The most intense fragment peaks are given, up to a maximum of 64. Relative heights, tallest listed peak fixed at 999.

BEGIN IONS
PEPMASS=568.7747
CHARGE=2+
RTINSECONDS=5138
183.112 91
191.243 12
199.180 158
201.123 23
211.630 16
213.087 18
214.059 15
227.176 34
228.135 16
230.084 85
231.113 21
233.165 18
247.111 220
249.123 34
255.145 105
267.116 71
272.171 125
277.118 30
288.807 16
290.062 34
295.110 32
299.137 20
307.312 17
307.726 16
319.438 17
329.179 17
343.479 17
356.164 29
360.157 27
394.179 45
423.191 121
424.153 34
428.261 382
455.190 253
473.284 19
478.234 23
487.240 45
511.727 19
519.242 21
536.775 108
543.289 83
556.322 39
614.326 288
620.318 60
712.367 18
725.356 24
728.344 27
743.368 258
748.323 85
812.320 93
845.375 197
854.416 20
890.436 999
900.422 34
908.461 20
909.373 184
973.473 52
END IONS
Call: VM[+15.9949]FEADGVPR [firm]
Elemental formula: C49H77N13O16S
Theoretical neutral mass: 1135.5332 Da
Mass error: +1.5 ppm
Share of listed intensity explained: 62%
Cleavages seen: 7 of 9
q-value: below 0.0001
Marked peaks:
183.11 → b2-CH4SO
247.11 → b2
249.12 → int(FE-CO)
255.15 → y2-NH3
267.12 → int(M[+15.9949]F-CO)
272.17 → y2
277.12 → int(FE)
295.11 → int(M[+15.9949]F)
394.18 → b3
424.15 → int(M[+15.9949]FE)
428.26 → y4
487.24 → y9-CH4SO²⁺
519.24 → y9²⁺
536.78 → precursor-CH4SO²⁺
543.29 → y5
614.33 → y6
725.36 → y7-H2O
743.37 → y7
890.44 → y8
973.47 → y9-CH4SO

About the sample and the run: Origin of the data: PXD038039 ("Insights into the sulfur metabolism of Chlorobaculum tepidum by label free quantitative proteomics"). Taxonomy: Chlorobaculum tepidum TLS. Sample conditions: material: whole cell lysate; time: 40 hours post incubation. The protein sample was treated with trypsin for digestion. Fragmentation method: HCD.